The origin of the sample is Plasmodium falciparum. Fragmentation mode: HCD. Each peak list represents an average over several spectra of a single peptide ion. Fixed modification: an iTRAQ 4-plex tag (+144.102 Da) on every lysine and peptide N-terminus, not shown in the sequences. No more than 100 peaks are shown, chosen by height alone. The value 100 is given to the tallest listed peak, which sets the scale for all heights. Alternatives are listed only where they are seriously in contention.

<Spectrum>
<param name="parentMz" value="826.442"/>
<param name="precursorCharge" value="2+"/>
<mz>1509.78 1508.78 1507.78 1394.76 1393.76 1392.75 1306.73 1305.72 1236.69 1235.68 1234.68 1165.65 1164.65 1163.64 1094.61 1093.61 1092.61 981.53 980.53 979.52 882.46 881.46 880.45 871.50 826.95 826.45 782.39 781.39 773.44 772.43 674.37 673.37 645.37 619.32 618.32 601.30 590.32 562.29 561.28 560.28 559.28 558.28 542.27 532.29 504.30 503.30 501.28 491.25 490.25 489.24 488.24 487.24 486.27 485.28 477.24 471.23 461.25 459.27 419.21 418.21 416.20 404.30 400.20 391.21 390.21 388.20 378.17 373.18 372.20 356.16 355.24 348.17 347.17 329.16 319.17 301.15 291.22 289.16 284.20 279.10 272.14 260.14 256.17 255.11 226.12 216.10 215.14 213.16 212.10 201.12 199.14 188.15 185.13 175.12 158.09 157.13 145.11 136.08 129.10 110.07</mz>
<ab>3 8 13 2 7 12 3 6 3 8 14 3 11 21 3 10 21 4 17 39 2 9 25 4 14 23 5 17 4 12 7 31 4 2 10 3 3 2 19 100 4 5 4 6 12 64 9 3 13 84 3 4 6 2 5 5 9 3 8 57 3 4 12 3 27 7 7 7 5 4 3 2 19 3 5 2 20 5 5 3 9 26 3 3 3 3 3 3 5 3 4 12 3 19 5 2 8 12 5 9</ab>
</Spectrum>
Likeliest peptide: DSAAAIVVYDITNR
Assignment confidence: confident
Backbone bonds with an ion: 13 of 13; Stretches of unproven order: none
Peak assignments: 175.12: y1; 289.16: y2; 390.21: y3; 503.30: y4; 618.32: y5; 781.39: y6; 880.45: y7; 979.52: y8; 1092.61: y9; 1163.64: y10; 1234.68: y11; 1305.72: y12; 1392.75: y13; 260.14: b1; 347.17: b2; 418.21: b3; 489.24: b4; 560.28: b5; 673.37: b6; 772.43: b7; 871.50: b8; 158.09: y1-NH3; 272.14: y2-NH3; 372.20: y3-H2O; 373.18: y3-NH3; 485.28: y4-H2O; 486.27: y4-NH3; 601.30: y5-NH3; 329.16: b2-H2O; 400.20: b3-H2O; 471.23: b4-H2O; 542.27: b5-H2O; 319.17: a2; 461.25: a4; 532.29: a5; 645.37: a6; 826.45: precursor 2+; 157.13: internal AI-CO; 185.13: internal AI; 199.14: internal VV; 213.16: internal IV; 215.14: internal IT; 216.10: internal TN; 256.17: internal AAI; 279.10: internal YD; 284.20: internal AIV; 301.15: internal SAAA; 355.24: internal AAIV; 378.17: internal VYD; 477.24: internal VVYD; 491.25: internal VYDI; 136.08: imm. Y; 145.11: whole tag; 348.17: b2 isotope; 391.21: y3 isotope; 419.21: b3 isotope; 490.25: b4 isotope; 504.30: y4 isotope; 561.28: b5 isotope; 562.29: b5 2nd isotope; 619.32: y5 isotope; 674.37: b6 isotope; 773.44: b7 isotope; 782.39: y6 isotope; 826.95: precursor 2+ isotope; 881.46: y7 isotope; 882.46: y7 2nd isotope; 980.53: y8 isotope; 981.53: y8 2nd isotope; 1093.61: y9 isotope; 1094.61: y9 2nd isotope; 1164.65: y10 isotope; 1165.65: y10 2nd isotope; 1235.68: y11 isotope; 1236.69: y11 2nd isotope; 1306.73: y12 isotope; 1393.76: y13 isotope; 1394.76: y13 2nd isotope